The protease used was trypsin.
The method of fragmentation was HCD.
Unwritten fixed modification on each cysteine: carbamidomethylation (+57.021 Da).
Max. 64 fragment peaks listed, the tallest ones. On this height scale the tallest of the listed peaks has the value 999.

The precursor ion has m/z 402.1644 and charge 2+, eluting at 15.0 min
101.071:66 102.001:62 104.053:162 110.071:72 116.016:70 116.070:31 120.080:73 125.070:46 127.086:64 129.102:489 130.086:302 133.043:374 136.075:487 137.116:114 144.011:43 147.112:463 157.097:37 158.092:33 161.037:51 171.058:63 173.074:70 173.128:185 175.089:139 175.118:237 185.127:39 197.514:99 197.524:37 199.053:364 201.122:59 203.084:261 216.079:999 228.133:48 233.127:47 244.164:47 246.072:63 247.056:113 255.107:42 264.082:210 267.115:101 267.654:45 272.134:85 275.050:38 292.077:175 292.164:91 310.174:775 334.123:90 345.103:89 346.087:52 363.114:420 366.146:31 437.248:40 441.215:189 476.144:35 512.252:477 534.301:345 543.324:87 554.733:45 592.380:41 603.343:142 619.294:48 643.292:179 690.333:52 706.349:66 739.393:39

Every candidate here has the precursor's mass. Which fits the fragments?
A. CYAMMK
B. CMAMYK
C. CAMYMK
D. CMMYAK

B.

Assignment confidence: 99%
Matched peaks:
| m/z | ion |
|---|---|
| 310.174 | y2 |
| 129.102 | y1-18 |
| 136.075 | immonium Y |
| 512.252 | y4 |
| 147.112 | y1 |
| 363.114 | b3 |
| 133.043 | a1 |
| 130.086 | y1-17 |
| 203.084 | int. MA |
| 264.082 | a2 |
| 441.215 | y3 |
| 643.292 | y5 |
| 292.077 | b2 |
| 104.053 | immonium M |
| 175.089 | int. MA-28 |
| 292.164 | y2-18 |
| 334.123 | int. MAM |
| 345.103 | b3-18 |
| 476.144 | b4-18 |
| 366.146 | int. AMY |